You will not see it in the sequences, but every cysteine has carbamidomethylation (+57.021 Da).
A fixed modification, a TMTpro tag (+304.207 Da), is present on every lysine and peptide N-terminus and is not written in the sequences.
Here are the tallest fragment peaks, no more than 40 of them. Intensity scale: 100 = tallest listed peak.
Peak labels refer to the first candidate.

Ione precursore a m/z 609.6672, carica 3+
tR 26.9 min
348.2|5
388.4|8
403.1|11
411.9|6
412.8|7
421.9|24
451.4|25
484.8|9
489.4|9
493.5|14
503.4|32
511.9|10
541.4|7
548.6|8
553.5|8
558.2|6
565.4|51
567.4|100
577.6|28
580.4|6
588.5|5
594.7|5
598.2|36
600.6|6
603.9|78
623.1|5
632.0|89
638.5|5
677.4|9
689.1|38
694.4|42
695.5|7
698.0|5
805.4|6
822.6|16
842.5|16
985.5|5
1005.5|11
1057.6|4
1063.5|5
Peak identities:
mz,ion
451.4,y1+ +K
565.4,y2+ +N
694.4,y3+ +E
822.6,y4+ +Q
411.9,y4++
985.5,y5+ +Y
493.5,y5++
541.4,b2+ +HV
842.5,b5+ +ATE
421.9,b5++
1005.5,b6+ +Y
503.4,b6++
567.4,b7++ +Q
632.0,b8++ +E
689.1,b9++ +N
677.4,y3-NH3+
805.4,y4-NH3+
412.8,b5-H2O++
603.9,precursor-H2O+++
What it could be:
* HVATEYQENK (99%)
PTMs: only the fixed ones
Chemical formula: C68[13C]14H129N17[15N]4O25
Calculated mass: 1825.9820 Da
Share of listed intensity explained: 75%
Bonds covered: 6 of 9
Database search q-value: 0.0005
Source protein: Chromosome-associated kinesin KIF4A (KIF4A, O95239)

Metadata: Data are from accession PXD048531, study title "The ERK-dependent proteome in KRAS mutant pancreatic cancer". Sample organism: Homo sapiens. Experimental condition: material: cultured cells; health: pancreatic ductal adenocarcinoma (KRAS mutant); extract: total peptides (global proteome); multiplexed conditions: SCH772984 1 uM vs vehicle (DMSO), 1 h and 24 h; fraction: 15. Enzyme: trypsin. Acquisition details: instrument Orbitrap Fusion Lumos, fragmentation CID. Expect fragment mass errors of up to 0.5 m/z.